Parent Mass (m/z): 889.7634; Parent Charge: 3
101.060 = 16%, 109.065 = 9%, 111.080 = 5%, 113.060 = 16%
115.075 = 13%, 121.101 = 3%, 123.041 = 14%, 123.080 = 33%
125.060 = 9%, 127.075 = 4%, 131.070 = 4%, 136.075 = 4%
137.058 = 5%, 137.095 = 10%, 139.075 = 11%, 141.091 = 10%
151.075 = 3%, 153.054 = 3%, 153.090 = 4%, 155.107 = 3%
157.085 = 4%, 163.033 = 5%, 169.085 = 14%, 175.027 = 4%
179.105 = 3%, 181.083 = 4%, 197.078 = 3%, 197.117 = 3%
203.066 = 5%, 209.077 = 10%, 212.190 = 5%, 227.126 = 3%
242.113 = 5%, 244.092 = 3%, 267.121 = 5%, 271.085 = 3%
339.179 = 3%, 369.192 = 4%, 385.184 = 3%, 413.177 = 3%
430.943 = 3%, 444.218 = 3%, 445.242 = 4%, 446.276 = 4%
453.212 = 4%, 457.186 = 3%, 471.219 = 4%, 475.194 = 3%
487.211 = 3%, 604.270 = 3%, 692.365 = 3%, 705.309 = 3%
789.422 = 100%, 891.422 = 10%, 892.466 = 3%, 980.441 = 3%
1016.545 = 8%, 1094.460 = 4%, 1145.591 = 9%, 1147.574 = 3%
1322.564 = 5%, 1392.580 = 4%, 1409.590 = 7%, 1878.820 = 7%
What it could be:
#1 (ac)-AAGM(ox)YLEHYLDSIENLPFELQR: 90%
Modified residues: acetylation on the N-terminus and oxidation on M4; Elemental formula: C120H179N29O38S; Calculated mass: 2666.2687 Da; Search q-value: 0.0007; Neutral mass: 2666.268 Da; Residues the ladder does not order: A1-G3, M4-Y9, N15-L16, F18-R22
Matched peaks:
692.365 y5
789.422 y6
1016.545 y8
1145.591 y9
242.113 b3
1094.460 b9
604.270 b10++
1322.564 b11
1409.590 b12
705.309 b12++
1878.820 b16
457.186 b8-H2O++
136.075 Y immonium

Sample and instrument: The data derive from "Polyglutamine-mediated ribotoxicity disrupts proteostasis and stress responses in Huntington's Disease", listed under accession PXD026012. Organisms in this study: Homo sapiens and Mus musculus. The sample: method: HCD, Orbitrap MS/MS peak list (MaxQuant). The digesting enzyme was trypsin. Fragment peaks have been charge-reduced to 1+ wherever their charge could be determined.